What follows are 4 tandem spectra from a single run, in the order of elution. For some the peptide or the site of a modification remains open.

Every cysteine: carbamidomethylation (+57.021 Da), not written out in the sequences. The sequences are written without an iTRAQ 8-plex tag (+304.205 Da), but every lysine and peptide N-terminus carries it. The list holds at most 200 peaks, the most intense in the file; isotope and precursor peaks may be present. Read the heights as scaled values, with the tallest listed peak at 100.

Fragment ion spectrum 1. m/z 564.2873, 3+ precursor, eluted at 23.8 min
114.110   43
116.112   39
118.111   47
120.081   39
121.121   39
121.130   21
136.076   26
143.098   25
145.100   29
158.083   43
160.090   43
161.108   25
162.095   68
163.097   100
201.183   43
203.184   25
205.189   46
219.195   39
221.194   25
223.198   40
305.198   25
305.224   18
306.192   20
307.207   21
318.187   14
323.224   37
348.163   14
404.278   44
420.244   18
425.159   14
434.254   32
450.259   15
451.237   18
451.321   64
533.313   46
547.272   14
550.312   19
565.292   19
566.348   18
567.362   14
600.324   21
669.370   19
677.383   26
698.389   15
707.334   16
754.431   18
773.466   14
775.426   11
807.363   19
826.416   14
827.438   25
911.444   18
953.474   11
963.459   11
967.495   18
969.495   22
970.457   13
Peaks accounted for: none made
Best match: no peptide assigned
Measured neutral mass: 1689.840 Da

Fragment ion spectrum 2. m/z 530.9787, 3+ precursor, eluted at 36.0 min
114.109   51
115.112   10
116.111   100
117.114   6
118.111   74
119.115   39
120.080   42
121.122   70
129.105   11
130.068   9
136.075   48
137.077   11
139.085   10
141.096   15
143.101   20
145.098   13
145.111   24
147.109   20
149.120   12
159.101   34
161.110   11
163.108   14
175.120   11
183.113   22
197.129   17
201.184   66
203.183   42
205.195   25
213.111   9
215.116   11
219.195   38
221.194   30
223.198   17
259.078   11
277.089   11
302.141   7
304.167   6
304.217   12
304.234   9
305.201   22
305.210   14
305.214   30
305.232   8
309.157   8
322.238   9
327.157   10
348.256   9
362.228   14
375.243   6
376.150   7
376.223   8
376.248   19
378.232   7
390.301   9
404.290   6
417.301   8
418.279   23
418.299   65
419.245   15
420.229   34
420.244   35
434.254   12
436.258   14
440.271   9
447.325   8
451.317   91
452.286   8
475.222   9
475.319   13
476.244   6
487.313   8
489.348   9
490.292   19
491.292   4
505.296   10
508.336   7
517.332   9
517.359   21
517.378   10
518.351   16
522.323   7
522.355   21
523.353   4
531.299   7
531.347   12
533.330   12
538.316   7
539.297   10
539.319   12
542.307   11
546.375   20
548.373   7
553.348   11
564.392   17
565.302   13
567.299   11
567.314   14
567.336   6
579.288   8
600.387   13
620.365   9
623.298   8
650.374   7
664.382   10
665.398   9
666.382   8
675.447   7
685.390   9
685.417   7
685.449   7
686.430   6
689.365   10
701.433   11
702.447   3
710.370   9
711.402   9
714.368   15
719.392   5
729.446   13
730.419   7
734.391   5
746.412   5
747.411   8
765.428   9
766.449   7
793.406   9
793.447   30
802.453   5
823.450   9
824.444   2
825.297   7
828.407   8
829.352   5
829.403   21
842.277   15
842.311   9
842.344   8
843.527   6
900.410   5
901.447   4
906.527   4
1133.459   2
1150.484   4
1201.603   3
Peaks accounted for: none made
Best match: no confident match
Measured neutral mass: 1589.914 Da

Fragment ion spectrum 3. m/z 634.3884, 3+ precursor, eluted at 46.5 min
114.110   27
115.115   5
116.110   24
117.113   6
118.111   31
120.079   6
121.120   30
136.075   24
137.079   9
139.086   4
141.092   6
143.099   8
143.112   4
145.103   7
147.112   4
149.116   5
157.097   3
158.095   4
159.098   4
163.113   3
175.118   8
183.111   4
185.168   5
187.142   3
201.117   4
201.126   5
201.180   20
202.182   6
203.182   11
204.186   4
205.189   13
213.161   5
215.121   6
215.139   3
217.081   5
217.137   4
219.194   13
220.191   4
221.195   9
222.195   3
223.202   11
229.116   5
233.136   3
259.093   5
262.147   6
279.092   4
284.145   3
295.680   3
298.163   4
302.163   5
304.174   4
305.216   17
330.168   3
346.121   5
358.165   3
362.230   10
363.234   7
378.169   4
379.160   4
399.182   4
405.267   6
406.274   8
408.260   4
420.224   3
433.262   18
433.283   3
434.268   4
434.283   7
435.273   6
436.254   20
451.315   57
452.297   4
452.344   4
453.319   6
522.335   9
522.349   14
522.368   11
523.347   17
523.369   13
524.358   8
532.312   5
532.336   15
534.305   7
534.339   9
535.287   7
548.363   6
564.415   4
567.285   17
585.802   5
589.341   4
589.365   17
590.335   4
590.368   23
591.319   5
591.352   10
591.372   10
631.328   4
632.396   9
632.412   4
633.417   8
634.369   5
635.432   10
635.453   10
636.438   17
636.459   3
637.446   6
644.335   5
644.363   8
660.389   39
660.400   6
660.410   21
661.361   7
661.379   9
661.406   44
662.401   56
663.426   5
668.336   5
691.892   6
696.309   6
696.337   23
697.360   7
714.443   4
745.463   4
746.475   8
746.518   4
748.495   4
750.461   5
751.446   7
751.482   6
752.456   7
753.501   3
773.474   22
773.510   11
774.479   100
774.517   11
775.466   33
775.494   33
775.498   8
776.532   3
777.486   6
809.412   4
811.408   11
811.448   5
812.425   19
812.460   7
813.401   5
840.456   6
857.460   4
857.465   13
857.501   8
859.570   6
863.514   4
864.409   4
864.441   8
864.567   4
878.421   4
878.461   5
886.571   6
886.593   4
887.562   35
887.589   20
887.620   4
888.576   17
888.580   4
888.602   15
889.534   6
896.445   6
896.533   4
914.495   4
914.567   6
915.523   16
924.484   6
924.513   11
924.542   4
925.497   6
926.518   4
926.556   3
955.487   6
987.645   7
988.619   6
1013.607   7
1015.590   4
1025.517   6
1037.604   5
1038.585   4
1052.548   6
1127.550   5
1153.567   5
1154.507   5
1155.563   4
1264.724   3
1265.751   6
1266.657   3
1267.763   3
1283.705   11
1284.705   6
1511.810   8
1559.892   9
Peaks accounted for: none made
Best match: no peptide assigned
Measured neutral mass: 1900.143 Da

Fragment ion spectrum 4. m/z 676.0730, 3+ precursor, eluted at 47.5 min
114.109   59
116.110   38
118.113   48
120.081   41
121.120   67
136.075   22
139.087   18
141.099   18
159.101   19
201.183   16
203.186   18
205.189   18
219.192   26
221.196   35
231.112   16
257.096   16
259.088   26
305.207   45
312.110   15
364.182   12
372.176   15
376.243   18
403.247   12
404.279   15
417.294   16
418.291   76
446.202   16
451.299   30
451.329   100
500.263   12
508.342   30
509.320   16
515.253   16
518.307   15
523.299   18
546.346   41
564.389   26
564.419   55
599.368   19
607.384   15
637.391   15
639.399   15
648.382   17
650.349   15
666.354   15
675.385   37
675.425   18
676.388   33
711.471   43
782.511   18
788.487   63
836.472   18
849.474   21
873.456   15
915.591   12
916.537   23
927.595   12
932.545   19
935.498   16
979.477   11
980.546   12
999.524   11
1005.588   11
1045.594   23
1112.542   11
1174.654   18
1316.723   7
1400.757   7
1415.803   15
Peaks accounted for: none made
Best match: no peptide assigned
Measured neutral mass: 2025.197 Da

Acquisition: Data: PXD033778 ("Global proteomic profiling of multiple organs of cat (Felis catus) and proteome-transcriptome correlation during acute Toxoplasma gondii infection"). Species: Felis catus. Sample details: time: 7 days post-infection. Cleavage enzyme: trypsin. The instrument was TripleTOF 5600.